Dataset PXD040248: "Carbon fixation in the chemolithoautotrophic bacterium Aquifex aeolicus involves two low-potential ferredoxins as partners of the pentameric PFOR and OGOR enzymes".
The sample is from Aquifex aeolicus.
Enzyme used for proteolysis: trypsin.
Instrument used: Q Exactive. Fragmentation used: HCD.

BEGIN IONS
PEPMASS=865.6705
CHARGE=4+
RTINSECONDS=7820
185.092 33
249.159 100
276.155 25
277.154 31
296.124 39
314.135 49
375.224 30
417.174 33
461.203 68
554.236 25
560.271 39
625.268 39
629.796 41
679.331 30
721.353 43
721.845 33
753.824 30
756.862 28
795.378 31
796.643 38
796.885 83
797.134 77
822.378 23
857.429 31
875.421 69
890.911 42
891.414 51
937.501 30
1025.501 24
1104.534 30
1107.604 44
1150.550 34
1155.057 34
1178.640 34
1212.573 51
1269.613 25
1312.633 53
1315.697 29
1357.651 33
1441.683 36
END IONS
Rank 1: IYPSEFVSLDTGTGLVHMAPGHGQEDYVVGQR
P(correct): 90%
Molecular formula: C153H231N41O49S
Calculated mass: 3458.6565 Da
Mass error: -1.0 ppm
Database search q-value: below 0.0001
Source protein: Isoleucine--tRNA ligase (ileS, O66651)
Neutral mass: 3458.653 Da
Annotated peaks: 249.159: a2, 875.421: b25 3+, 461.203: int(PSEF), 1312.633: b25 2+, 891.414: y16 2+ M+1, 1212.573: y23 2+, 314.135: int(PSE), 890.911: y16 2+, 296.124: int(PSE-H2O), 560.271: int(PSEFV), 1441.683: y13, 1150.550: y10, 1155.057: y22 2+, 277.154: b2, 1104.534: y21 2+, 756.862: y14 2+, 1025.501: y19 2+, 822.378: y15 2+